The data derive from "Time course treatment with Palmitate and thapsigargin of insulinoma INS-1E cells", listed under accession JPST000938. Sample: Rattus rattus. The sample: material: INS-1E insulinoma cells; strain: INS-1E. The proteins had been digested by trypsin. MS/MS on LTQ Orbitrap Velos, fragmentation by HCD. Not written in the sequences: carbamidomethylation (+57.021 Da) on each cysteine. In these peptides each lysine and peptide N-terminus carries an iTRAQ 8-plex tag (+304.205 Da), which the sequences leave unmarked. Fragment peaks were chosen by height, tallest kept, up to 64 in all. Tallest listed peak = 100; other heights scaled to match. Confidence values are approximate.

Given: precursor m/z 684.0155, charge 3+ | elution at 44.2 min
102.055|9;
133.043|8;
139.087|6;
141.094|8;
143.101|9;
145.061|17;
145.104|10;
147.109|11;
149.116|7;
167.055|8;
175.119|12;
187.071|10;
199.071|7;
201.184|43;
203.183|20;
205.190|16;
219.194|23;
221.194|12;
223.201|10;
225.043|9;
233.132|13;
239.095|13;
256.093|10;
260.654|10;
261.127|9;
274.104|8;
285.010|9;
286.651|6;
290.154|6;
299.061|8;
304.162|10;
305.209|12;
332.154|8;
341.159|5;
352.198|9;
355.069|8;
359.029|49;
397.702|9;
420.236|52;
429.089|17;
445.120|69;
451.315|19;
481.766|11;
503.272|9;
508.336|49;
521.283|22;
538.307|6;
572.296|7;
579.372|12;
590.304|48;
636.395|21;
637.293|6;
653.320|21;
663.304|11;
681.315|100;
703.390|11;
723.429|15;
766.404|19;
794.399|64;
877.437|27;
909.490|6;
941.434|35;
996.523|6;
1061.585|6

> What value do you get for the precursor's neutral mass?
Take the m/z, subtract 1.00728, multiply what remains by 3, and you get 2049.025 Da.

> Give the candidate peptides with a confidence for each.
DTCIM(ox)ISGESGAGK
Reliability: firm, 99%

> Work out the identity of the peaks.
  451.315 y1
  508.336 y2
  579.372 y3
  636.395 y4
  723.429 y5
  909.490 y7
  996.523 y8
  420.236 b1
  521.283 b2
  681.315 b3
  794.399 b4
  941.434 b5
  503.272 b2-18
  663.304 b3-18
  877.437 b5-64
  653.320 a3
  766.404 a4
  256.093 int. SGE-18
  274.104 int. SGE
  102.055 imm. E
  133.043 imm. C(cam)
  305.209 intact tag

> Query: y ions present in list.
y1, y2, y3, y4, y5, y7 and y8.

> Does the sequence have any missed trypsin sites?
None present.

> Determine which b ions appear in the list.
b1, b2, b3, b4 and b5.

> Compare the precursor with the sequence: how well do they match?
Expected m/z 684.0183; deviation -4.2 ppm.